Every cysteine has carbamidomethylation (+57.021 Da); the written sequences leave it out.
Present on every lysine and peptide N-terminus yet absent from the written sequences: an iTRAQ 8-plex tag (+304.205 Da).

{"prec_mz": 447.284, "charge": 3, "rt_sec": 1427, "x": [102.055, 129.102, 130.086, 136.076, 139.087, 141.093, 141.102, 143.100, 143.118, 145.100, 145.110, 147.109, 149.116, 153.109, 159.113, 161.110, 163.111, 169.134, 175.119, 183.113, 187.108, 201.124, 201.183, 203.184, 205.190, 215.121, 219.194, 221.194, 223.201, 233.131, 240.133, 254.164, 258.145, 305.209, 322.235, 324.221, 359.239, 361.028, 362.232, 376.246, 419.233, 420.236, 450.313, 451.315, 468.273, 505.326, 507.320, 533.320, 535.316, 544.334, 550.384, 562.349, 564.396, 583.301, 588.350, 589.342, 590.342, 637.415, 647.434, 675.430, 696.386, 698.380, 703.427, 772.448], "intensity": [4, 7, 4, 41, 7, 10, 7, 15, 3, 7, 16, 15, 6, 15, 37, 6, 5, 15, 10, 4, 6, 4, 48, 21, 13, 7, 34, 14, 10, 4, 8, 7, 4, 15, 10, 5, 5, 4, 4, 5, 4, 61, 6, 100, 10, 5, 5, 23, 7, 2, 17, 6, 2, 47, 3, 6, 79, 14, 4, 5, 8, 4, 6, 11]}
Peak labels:
240.133  int GIS-H2O
258.145  int GIS
305.209  tag ion
420.236  b1
451.315  y1
505.326  a2
533.320  b2
550.384  y2
562.349  a3
590.342  b3
637.415  y3
675.430  a4
703.427  b4
772.448  b5-H2O
Candidate peptides:
1. DLGISVK: 0.99
Modifications: only the fixed ones
Molecular formula: C46[13C]14H106N14[15N]2O17
Monoisotopic mass: 1338.8332 Da
Intensity explained: 40%
Backbone bonds with an ion: 6 of 6
Source protein: DUF1257 domain-containing protein (MAE_26790, B0JIK3)
Organism: Microcystis aeruginosa
Measured neutral mass: 1338.830 Da
Order taken from the database: none

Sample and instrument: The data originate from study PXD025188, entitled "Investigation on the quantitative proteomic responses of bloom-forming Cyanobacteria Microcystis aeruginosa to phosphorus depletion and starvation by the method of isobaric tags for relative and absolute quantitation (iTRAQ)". Taxonomy: Microcystis aeruginosa. The sample: strain: FACHB-905; material: cells; medium: BG-11 with varied phosphorus; time: 7 days; mixed conditions: phosphorus 5.4 mg/L (2 replicates), 0.054 mg/L (3 replicates), 0 mg/L (3 replicates); fraction: SCX fraction 7. Cleaved with trypsin. MS instrument: Q Exactive HF | fragmentation: HCD.